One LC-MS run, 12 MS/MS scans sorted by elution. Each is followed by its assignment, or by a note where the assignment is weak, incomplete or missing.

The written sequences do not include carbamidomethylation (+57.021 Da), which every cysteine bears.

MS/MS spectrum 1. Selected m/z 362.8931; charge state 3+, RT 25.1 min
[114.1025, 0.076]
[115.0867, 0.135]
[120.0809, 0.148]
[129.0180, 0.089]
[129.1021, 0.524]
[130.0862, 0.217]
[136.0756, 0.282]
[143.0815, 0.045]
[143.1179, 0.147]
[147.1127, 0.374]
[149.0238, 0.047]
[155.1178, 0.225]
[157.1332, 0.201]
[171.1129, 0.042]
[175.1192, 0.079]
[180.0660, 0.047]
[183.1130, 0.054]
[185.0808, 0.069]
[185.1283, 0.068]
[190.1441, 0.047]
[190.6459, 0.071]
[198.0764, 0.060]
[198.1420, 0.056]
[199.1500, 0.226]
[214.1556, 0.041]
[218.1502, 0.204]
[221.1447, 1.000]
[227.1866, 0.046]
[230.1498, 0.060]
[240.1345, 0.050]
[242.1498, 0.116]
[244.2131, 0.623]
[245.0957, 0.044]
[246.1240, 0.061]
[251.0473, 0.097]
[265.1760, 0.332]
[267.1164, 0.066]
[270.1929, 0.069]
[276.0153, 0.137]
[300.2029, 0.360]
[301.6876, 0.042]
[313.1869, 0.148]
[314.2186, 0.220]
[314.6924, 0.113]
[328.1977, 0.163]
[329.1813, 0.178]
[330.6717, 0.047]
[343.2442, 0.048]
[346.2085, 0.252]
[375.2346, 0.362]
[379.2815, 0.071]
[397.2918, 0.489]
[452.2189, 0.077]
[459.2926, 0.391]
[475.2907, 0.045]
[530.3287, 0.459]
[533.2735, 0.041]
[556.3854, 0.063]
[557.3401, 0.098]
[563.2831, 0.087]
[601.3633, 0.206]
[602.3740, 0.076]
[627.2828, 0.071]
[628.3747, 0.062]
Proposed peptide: ASRISILQAK
How sure: 0.80
Labelled peaks: 129.10 y1-H2O | 130.09 y1-NH3 | 147.11 y1 | 218.15 y2 | 230.15 y4++ | 314.69 b6++ | 328.20 y3-H2O | 329.18 y3-NH3 | 346.21 y3 | 459.29 y4 | 628.37 b6

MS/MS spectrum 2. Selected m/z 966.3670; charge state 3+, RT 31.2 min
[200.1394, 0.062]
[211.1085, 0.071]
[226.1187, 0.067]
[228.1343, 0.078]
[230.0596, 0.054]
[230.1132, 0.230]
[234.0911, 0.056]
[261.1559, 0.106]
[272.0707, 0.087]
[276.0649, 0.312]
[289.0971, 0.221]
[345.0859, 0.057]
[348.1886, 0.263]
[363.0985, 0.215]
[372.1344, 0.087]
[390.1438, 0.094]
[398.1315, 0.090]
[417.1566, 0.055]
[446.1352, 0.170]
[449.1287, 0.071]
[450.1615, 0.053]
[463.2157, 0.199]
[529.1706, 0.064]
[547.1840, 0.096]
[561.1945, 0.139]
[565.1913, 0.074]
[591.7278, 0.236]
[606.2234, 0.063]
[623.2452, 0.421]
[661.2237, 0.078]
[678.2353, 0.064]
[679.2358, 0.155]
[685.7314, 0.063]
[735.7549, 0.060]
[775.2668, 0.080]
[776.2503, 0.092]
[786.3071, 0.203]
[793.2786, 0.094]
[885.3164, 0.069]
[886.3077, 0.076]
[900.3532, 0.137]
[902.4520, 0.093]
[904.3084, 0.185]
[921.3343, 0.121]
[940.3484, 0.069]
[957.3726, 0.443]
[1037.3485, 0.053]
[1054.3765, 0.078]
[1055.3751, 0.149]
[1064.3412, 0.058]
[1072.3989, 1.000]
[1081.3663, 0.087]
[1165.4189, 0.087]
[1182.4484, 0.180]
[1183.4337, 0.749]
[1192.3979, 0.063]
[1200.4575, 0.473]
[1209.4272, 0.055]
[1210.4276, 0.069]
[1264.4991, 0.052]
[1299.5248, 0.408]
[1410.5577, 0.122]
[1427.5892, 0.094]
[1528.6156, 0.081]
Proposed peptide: no peptide assigned

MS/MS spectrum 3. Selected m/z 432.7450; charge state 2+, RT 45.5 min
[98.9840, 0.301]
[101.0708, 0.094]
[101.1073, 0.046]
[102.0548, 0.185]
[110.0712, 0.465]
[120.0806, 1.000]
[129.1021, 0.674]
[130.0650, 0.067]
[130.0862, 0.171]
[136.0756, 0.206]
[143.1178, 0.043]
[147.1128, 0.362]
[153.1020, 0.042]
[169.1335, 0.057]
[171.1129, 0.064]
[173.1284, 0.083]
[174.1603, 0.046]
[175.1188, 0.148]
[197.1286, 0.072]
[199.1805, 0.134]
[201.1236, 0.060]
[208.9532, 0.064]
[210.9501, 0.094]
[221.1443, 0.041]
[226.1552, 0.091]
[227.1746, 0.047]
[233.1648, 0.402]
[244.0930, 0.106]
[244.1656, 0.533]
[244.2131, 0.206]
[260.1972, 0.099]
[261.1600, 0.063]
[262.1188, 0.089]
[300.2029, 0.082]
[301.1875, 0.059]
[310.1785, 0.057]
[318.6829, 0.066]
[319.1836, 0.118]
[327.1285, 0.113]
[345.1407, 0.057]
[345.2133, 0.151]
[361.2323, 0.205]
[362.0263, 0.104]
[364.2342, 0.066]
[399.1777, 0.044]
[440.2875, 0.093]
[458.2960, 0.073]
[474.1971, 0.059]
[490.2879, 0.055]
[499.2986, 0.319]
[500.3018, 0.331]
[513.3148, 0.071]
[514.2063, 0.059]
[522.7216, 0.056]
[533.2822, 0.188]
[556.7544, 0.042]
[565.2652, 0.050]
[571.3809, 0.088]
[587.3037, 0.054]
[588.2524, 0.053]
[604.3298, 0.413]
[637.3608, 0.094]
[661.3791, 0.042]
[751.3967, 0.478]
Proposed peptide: LFNETIK
How sure: 0.85
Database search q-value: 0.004
Protein's organism: Entamoeba histolytica
Labelled peaks: 101.11 K immonium | 102.05 E immonium | 120.08 F immonium | 129.10 y1-H2O | 130.09 y1-NH3 | 147.11 y1 | 233.16 a2 | 260.20 y2 | 261.16 b2 | 327.13 internal-NET-H2O | 345.14 internal-NET | 490.29 y4 | 587.30 y5-NH3 | 604.33 y5 | 751.40 y6

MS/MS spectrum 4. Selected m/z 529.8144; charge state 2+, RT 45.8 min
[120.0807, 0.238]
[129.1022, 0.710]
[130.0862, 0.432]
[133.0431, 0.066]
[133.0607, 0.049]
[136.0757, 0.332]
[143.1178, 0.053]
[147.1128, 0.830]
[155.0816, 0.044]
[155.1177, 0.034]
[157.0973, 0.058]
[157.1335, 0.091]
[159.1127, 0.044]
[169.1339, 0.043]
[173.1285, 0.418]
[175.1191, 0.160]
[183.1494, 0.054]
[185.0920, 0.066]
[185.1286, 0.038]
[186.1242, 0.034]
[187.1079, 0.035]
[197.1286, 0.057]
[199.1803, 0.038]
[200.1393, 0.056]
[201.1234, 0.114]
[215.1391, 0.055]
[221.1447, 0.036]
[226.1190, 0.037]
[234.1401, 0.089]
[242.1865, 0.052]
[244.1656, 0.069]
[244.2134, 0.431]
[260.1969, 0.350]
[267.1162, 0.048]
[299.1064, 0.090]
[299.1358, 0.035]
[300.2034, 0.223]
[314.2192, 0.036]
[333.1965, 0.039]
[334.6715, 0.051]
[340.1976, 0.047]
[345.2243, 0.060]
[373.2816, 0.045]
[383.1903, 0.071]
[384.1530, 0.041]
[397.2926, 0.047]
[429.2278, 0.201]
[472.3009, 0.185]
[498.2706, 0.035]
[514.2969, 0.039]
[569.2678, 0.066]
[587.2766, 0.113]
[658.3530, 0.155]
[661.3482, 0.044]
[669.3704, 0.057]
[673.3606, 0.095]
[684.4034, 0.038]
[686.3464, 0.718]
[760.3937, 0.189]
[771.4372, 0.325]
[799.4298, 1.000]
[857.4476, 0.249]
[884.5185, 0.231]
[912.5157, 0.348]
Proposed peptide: DREVSVLLK
How sure: 0.80
Labelled peaks: 129.10 y1-H2O | 130.09 y1-NH3 | 147.11 y1 | 159.11 internal-VS-CO | 187.11 internal-VS | 242.19 y2-H2O | 260.20 y2 | 334.67 b6-H2O++ | 373.28 y3 | 384.15 b3-NH3 | 472.30 y8++ | 569.27 b5-H2O | 587.28 b5 | 658.35 a6 | 686.35 b6 | 771.44 a7 | 799.43 b7 | 884.52 a8 | 912.52 b8

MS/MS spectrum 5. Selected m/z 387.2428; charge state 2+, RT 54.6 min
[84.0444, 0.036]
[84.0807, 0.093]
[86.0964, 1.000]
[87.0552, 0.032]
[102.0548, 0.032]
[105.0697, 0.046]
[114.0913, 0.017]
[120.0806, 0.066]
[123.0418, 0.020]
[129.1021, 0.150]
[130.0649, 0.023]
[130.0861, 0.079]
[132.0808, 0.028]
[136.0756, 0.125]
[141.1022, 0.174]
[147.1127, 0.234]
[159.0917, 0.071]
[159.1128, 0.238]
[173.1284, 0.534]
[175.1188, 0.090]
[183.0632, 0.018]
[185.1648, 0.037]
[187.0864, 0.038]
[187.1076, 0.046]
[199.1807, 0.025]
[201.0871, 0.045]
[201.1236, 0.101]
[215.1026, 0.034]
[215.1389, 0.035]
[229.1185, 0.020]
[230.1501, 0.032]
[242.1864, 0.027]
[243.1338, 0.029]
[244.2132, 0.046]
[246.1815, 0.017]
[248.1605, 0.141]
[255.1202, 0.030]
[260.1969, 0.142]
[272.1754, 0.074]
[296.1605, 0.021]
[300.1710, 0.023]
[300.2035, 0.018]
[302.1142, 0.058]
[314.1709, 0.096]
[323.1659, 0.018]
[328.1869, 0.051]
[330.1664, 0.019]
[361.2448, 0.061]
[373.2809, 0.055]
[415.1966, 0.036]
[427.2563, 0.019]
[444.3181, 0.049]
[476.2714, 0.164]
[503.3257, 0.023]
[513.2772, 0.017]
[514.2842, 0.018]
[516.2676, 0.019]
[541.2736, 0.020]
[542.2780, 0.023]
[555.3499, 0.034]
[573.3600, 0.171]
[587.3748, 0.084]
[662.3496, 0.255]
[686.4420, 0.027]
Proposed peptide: SLEAILK
How sure: 0.45
Also possible: SLEALLK (0.45)
Labelled peaks, taking the likeliest candidate: 84.04 E-H2O immonium | 84.08 K-NH3 immonium | 86.10 L/I immonium | 102.05 E immonium | 129.10 y1-H2O | 130.09 y1-NH3 | 147.11 y1 | 173.13 a2 | 201.09 internal-EA | 201.12 b2 | 215.14 internal-LE-CO | 242.19 y2-H2O | 243.13 internal-LE | 260.20 y2 | 296.16 internal-LEA-H2O | 314.17 internal-LEA | 330.17 b3 | 373.28 y3 | 427.26 internal-LEAI | 444.32 y4 | 514.28 b5 | 555.35 y5-H2O | 573.36 y5 | 686.44 y6

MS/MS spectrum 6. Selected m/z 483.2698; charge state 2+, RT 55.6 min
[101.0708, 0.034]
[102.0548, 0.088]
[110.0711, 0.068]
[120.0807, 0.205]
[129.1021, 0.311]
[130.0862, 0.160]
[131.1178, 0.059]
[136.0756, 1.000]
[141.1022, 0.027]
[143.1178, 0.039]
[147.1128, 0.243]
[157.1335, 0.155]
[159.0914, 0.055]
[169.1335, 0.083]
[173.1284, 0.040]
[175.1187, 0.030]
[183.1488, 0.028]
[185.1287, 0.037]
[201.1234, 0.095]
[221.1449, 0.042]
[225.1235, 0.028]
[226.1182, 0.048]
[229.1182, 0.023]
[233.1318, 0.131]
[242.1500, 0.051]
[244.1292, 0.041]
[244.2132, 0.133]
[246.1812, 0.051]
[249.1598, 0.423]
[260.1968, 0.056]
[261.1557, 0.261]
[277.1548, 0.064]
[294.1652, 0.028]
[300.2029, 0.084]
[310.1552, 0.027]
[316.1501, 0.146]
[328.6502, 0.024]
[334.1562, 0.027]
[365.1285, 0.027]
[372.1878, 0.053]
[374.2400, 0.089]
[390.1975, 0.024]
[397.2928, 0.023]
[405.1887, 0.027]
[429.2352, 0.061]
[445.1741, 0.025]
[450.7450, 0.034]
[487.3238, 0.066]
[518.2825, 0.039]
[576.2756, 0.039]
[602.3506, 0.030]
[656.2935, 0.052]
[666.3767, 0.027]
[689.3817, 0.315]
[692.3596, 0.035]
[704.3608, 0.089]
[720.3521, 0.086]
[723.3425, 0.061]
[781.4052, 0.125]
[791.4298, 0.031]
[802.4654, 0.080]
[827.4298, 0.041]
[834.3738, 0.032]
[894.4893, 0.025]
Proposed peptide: YLSDILNK
How sure: 0.99
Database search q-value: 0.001
Protein's organism: Entamoeba histolytica
Labelled peaks: 129.10 y1-H2O | 130.09 y1-NH3 | 136.08 Y immonium | 147.11 y1 | 173.13 internal-LS-CO | 201.12 internal-LS | 229.12 internal-DI | 244.13 y2-NH3 | 249.16 a2 | 261.16 y2 | 277.15 b2 | 316.15 internal-LSD | 374.24 y3 | 429.24 internal-LSDI | 487.32 y4 | 602.35 y5 | 689.38 y6 | 802.47 y7

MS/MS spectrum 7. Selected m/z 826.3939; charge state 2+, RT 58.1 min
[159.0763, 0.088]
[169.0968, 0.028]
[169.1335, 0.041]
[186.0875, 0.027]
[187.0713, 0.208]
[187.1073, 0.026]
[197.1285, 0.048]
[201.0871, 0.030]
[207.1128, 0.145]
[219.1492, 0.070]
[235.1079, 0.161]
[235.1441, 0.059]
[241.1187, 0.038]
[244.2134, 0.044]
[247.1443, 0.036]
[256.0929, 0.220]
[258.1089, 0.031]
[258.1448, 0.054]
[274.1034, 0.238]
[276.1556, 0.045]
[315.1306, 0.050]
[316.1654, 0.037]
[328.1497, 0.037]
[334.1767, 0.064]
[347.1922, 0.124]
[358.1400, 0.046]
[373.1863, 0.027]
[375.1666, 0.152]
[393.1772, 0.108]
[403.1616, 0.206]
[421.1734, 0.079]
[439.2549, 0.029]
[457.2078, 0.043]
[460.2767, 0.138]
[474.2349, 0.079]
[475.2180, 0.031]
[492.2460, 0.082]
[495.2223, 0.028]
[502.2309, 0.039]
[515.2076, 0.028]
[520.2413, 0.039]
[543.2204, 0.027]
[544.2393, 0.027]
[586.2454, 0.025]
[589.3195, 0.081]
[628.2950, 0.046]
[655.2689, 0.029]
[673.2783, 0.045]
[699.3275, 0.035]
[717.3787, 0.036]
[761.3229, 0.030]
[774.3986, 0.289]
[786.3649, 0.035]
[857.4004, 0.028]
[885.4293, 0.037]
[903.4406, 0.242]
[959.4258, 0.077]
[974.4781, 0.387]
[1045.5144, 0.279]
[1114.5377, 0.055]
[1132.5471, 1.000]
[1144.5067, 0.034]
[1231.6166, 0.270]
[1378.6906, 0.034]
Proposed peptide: unidentified

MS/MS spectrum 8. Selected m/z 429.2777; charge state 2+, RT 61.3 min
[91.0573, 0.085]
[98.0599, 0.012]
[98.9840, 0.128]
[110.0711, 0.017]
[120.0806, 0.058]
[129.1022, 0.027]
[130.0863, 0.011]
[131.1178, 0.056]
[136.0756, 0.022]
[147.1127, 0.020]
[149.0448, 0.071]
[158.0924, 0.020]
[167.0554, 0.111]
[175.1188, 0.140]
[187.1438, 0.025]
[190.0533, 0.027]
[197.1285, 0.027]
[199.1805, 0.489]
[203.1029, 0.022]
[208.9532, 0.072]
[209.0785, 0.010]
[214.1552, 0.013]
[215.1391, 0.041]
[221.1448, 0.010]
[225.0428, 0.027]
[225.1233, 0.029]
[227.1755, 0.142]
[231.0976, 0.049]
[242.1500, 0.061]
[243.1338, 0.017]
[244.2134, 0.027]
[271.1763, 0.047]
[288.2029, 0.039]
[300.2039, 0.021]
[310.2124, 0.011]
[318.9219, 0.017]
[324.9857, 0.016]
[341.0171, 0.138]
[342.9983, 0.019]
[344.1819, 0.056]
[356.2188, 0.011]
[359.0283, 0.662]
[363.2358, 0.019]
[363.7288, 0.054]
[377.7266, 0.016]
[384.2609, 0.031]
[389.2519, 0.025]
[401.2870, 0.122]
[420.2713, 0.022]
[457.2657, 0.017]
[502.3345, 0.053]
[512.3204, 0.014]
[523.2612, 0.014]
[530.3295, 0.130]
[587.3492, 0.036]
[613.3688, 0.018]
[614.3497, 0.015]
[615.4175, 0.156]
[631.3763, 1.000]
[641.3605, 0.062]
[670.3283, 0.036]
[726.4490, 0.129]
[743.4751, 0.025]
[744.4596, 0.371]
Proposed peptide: ILTELLR
How sure: 0.98
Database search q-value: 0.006
Protein's organism: Entamoeba histolytica
Labelled peaks: 158.09 y1-NH3 | 175.12 y1 | 187.14 internal-LT-CO | 197.13 internal-LT-H2O | 199.18 a2 | 203.10 internal-TE-CO | 215.14 internal-LT | 225.12 internal-EL-H2O | 227.18 b2 | 231.10 internal-TE | 243.13 internal-EL | 271.18 y2-NH3 | 288.20 y2 | 310.21 b3-H2O | 344.18 internal-LTE | 356.22 internal-ELL | 363.73 y6-H2O++ | 384.26 y3-NH3 | 401.29 y3 | 420.27 precursor-H2O++ | 457.27 b4 | 512.32 y4-H2O | 530.33 y4 | 613.37 y5-H2O | 614.35 y5-NH3 | 631.38 y5 | 726.45 y6-H2O | 744.46 y6

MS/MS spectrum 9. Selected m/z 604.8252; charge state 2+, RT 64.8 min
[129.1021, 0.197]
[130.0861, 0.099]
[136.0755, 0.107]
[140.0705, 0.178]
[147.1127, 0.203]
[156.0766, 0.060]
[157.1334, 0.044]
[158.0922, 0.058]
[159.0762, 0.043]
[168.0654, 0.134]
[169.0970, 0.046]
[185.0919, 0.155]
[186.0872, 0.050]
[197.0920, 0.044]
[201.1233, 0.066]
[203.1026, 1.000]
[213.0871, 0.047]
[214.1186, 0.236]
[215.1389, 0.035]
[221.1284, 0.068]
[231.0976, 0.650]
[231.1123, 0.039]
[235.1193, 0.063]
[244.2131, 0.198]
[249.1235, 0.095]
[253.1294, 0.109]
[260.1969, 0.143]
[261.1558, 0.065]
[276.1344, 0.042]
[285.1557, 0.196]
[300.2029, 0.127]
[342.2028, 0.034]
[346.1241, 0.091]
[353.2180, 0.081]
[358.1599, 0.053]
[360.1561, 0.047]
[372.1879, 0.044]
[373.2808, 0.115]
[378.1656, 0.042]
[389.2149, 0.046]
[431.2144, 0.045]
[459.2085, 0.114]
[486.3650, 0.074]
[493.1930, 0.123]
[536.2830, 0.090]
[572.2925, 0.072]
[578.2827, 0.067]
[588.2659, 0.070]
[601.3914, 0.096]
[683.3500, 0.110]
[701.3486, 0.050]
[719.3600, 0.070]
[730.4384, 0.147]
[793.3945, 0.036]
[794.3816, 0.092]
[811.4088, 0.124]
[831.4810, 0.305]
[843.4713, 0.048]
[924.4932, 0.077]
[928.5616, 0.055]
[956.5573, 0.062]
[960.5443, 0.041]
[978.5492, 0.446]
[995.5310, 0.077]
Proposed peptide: VNAIQFFQNK
How sure: 0.99
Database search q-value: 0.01
Protein's organism: Entamoeba histolytica
Labelled peaks: 129.10 y1-H2O | 130.09 y1-NH3 | 147.11 y1 | 197.09 b2-NH3 | 214.12 b2 | 261.16 y2 | 285.16 b3 | 372.19 y3-NH3 | 389.21 y3 | 536.28 y4 | 683.35 y5 | 794.38 y6-NH3 | 811.41 y6 | 924.49 y7 | 995.53 y8

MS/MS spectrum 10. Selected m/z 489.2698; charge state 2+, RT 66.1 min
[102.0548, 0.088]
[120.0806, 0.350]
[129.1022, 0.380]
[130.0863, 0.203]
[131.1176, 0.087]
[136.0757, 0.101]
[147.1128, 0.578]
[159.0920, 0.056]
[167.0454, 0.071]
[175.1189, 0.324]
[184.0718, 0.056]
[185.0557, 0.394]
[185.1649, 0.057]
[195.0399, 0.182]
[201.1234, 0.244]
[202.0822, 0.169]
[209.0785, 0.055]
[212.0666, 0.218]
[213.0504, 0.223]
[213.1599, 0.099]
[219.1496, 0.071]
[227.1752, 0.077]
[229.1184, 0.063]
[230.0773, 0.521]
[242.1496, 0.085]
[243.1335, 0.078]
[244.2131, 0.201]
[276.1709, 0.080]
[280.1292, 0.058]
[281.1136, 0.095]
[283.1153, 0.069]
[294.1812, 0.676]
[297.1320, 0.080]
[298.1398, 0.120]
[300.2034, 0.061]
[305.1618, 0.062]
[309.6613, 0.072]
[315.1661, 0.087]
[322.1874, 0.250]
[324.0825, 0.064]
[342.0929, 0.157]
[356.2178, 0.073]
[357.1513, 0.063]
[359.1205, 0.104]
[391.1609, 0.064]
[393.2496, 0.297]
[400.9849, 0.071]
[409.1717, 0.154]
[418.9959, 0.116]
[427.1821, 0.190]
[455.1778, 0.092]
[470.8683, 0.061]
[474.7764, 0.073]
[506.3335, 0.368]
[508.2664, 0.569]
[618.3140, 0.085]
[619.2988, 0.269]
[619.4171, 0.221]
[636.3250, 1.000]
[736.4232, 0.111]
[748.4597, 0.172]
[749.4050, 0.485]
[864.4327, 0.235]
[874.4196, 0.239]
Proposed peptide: LDLNEFVK
How sure: 0.80
Labelled peaks: 102.05 E immonium | 120.08 F immonium | 129.10 y1-H2O | 130.09 y1-NH3 | 147.11 y1 | 201.12 a2 | 229.12 b2 | 309.66 y5-H2O++ | 391.16 internal-NEF | 393.25 y3 | 618.31 y5-H2O | 619.30 y5-NH3 | 636.33 y5 | 749.41 y6 | 864.43 y7

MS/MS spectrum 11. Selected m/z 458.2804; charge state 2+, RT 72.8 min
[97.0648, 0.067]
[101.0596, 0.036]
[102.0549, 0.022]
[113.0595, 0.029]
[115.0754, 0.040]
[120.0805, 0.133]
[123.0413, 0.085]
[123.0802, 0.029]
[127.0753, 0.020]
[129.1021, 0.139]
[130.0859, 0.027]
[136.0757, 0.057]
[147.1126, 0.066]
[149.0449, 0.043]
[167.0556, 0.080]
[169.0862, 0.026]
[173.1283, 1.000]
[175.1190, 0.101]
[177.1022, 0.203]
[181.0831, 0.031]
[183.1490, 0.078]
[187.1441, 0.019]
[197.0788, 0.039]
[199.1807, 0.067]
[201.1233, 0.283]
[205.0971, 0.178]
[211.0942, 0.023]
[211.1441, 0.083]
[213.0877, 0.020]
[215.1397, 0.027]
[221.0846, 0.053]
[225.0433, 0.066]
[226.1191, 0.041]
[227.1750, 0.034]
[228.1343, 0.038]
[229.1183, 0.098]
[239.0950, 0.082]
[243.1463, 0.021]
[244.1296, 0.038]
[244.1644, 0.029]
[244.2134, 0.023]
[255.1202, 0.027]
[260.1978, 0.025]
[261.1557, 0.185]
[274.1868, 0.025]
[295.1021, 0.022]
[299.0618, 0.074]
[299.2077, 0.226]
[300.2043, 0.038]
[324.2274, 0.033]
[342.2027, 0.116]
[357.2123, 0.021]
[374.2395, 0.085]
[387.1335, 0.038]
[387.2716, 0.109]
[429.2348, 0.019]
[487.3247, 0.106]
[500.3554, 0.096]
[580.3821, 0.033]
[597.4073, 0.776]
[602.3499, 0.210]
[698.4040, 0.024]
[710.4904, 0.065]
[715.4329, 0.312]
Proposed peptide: SLLDILNK
How sure: 0.98
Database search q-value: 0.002
Protein's organism: Entamoeba histolytica
Labelled peaks: 129.10 y1-H2O | 130.09 y1-NH3 | 147.11 y1 | 173.13 a2 | 201.12 b2 | 243.15 y2-H2O | 244.13 y2-NH3 | 244.16 y4++ | 261.16 y2 | 342.20 internal-LLD | 357.21 y3-NH3 | 374.24 y3 | 429.23 b4 | 487.32 y4 | 602.35 y5 | 698.40 y6-NH3 | 715.43 y6
Probably co-isolated: GFIPLIVR/2 at m/z 457.80, with 175.12 y1 | 205.10 b2 | 274.19 y2 | 387.27 y3 | 500.36 y4 | 597.41 y5 | 710.49 y6

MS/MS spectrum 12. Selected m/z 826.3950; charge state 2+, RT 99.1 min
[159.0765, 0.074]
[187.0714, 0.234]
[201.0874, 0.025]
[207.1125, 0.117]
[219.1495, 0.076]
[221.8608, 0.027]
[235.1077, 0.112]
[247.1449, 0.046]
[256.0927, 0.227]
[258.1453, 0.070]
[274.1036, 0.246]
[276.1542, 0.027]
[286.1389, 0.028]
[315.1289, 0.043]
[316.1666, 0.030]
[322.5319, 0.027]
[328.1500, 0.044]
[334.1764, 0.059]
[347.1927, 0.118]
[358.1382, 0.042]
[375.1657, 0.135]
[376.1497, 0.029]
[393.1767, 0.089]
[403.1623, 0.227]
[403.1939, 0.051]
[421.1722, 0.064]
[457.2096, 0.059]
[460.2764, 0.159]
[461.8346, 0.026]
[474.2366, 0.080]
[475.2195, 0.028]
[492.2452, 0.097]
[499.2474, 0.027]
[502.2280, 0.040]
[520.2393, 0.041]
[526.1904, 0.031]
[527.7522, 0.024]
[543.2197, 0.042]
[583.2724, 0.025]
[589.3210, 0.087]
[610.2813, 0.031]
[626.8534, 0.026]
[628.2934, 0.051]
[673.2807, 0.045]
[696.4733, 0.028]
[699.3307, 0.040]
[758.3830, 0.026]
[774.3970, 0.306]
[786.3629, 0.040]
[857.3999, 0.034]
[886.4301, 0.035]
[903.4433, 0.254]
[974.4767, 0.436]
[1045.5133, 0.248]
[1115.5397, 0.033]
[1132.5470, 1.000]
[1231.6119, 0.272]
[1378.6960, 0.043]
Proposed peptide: not identified

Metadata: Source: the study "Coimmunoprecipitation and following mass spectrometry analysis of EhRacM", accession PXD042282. Species sampled: Entamoeba histolytica HM-1:IMSS. Recorded for this sample: strain: HM-1:IMSS; material: trophozoites; genotype: HA-EhRacM overexpression; treatment: DSP crosslinking; medium: BIS medium; extract: anti-HA co-immunoprecipitation eluate. Proteins were digested with trypsin. The measurements were made on Orbitrap Fusion Lumos.